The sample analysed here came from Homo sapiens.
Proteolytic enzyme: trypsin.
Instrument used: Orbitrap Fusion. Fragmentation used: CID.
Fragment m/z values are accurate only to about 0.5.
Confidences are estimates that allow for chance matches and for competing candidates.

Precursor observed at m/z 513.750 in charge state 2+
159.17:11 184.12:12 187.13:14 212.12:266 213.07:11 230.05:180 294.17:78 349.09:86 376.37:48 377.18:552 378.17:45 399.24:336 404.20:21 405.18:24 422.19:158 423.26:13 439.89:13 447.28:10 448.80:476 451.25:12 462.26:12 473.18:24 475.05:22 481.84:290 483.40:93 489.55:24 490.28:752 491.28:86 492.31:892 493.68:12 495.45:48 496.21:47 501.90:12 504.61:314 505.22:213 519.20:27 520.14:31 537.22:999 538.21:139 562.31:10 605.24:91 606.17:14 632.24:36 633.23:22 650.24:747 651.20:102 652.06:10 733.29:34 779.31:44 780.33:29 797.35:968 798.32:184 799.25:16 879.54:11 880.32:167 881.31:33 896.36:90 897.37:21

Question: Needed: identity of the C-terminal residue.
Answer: Lysine (K).

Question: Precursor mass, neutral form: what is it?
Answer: From (m/z − 1.00728) × 2 we get 1025.485 Da.

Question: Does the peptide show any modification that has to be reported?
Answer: Yes, namely carbamylation on the N-terminus and oxidation on M7.

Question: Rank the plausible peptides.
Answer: [Carbamyl]-SVFLDQM[Oxidation]K [probable, 90%]

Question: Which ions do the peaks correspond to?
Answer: 212.12: b2-H2O, 230.05: b2, 294.17: y2, 349.09: a3, 377.18: b3, 378.17: b3 13C, 399.24: y6++, 404.20: y3-H2O, 405.18: y3-NH3, 422.19: y3, 423.26: y3 13C, 448.80: y7++, 473.18: b4-NH3, 490.28: b4, 491.28: b4 13C, 504.61: parent-H2O++, 519.20: y4-H2O, 520.14: y4-NH3, 537.22: y4, 538.21: y4 13C, 605.24: b5, 606.17: b5 13C, 632.24: y5-H2O, 650.24: y5, 651.20: y5 13C, 733.29: b6, 779.31: y6-H2O, 797.35: y6, 798.32: y6 13C, 880.32: b7, 881.31: b7 13C, 896.36: y7, 897.37: y7 13C

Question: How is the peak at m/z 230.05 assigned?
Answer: The peak at m/z 230.05 is assigned to b2, which represents the first 2 residues (SV), charge 1+.

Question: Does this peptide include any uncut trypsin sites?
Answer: None.

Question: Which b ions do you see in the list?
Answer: b2, b3, b4, b5, b6 and b7.